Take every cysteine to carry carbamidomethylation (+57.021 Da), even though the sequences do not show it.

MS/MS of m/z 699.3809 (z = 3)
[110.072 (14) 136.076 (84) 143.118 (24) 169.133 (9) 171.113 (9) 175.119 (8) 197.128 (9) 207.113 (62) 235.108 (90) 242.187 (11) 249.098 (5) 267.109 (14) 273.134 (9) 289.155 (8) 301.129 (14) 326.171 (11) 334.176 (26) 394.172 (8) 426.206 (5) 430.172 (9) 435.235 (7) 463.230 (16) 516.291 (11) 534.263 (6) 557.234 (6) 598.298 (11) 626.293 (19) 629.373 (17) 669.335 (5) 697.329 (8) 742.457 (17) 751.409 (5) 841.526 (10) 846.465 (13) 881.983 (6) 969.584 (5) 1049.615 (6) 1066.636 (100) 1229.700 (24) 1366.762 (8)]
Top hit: YAVAPVEHYPQVLLNNLR
Estimated probability: 99%
Lower-ranked matches: none
PTMs: none; Monoisotopic mass: 2095.1215 Da; Precursor mass error: -0.3 ppm; Matched intensity: 89%; Backbone bonds with an ion: 12 of 17; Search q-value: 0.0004; Measured neutral mass: 2095.121 Da
Labelled peaks: Imm-H at 110.072, Imm-Y at 136.076, int(AV-CO) at 143.118, int(PV-CO) at 169.133, int(AV) at 171.113, y1 at 175.119, int(PV) at 197.128, a2 at 207.113, b2 at 235.108, int(EH-H2O) at 249.098, int(EH) at 267.109, int(HY-CO) at 273.134, int(HY) at 301.129, int(PVE) at 326.171, b3 at 334.176, int(EHY) at 430.172, int(PVEH) at 463.230, y4 at 516.291, int(PVEHY) at 626.293, y5 at 629.373, b12-NH3++ at 669.335, y6 at 742.457, y7 at 841.526, y14++ at 846.465, y15++ at 881.983, y8 at 969.584, y9-NH3 at 1049.615, y9 at 1066.636, y10 at 1229.700, y11 at 1366.762

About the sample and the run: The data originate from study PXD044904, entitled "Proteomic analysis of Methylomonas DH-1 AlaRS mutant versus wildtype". Sample: Methylomonas sp. Experimental condition: strain: DH-1; material: cells; medium: nitrate mineral salts medium with 20% methane. For digestion, trypsin was used. These are HCD spectra acquired on Q Exactive Plus.